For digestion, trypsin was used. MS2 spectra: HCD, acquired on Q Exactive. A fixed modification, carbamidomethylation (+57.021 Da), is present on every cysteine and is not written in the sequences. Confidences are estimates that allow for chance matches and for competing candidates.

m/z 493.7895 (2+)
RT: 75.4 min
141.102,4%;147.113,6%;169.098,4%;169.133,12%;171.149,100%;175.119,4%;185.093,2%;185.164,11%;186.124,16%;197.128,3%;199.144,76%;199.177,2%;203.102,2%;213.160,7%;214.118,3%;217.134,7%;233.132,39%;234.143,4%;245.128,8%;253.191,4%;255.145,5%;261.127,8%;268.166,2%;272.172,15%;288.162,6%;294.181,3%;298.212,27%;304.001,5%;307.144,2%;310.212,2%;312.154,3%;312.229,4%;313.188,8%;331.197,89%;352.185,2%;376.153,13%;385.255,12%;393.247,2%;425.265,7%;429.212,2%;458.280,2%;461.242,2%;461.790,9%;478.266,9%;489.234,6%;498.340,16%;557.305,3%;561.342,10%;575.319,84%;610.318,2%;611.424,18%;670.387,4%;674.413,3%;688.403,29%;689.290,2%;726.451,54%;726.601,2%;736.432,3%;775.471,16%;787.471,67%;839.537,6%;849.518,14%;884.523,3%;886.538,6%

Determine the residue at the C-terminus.
Arginine, symbol R.

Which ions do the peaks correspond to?
| m/z | ion |
|---|---|
| 175.119 | y1 |
| 197.128 | b2-CH4SO |
| 233.132 | a2 |
| 255.145 | y2-NH3 |
| 261.127 | b2 |
| 272.172 | y2 |
| 312.154 | b3-CH4SO |
| 376.153 | b3 |
| 385.255 | y3 |
| 461.242 | a4 |
| 461.790 | p-CH4SO²⁺ |
| 489.234 | b4 |
| 498.340 | y4 |
| 611.424 | y5 |
| 726.451 | y6 |
| 839.537 | y7 |

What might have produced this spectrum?
M(+15.99)IDLIIPR
Estimated confidence: 0.99
Likely co-fragmented peptide: VVVLPFPSK (2+), giving y1 147.113, b2 199.144, y2 234.143, b3 298.212, y3 331.197, y4 478.266, y5 575.319, y6 688.403, y7 787.471, y8 886.538